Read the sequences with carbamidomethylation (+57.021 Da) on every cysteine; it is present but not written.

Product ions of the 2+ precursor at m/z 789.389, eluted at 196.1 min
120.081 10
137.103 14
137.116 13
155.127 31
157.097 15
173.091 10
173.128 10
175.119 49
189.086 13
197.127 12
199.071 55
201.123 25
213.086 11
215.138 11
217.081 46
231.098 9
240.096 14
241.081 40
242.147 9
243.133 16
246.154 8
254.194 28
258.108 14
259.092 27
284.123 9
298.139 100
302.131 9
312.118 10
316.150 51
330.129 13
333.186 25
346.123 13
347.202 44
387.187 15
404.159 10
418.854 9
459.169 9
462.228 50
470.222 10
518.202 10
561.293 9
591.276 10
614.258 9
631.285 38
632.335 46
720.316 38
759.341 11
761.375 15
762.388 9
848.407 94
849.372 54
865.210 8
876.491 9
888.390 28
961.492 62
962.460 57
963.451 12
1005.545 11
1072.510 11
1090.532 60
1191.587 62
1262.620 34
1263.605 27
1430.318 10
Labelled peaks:
175.119	y1 +R
347.202	y3 +AT
462.228	y4 +D
561.293	y5 +V
632.335	y6 +A
761.375	y7 +E
848.407	y8 +S
961.492	y9 +L
1090.532	y10 +Q(deam)
1191.587	y11 +T
1262.620	y12 +A
217.081	b2 +DT
316.150	b3 +V
387.187	b4 +A
199.071	b2-H2O
298.139	b3-H2O
470.222	b5-H2O
189.086	a2
173.091	int. AT
173.128	int. TV-CO
201.123	int. TV
213.086	int. TQ(deam)-H2O
215.138	int. Q(deam)L-CO
231.098	int. TQ(deam)
243.133	int. Q(deam)L
284.123	int. ATQ(deam)-H2O
302.131	int. ATQ(deam)
ID: DTVATQ(deam)LSEAVDATR (99%)
Modifications: deamidation on Q6
Monoisotopic mass: 1576.7580 Da
Matched intensity: 58%
Bond coverage: 12 of 14
From protein: Perilipin-3 (PLIN3, O60664)
Location: 141-155
Species: Homo sapiens
Order taken from the database: D1-T2, A13-T14

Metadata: This sample is of Homo sapiens origin. Sample conditions: material: eutopic endometrial stromal cells; clinical group: control (no endometriosis); method: SILAC spike-in standard, Q Exactive LC-MS/MS. Proteolysis was carried out with trypsin. The experiment used HCD for fragmentation.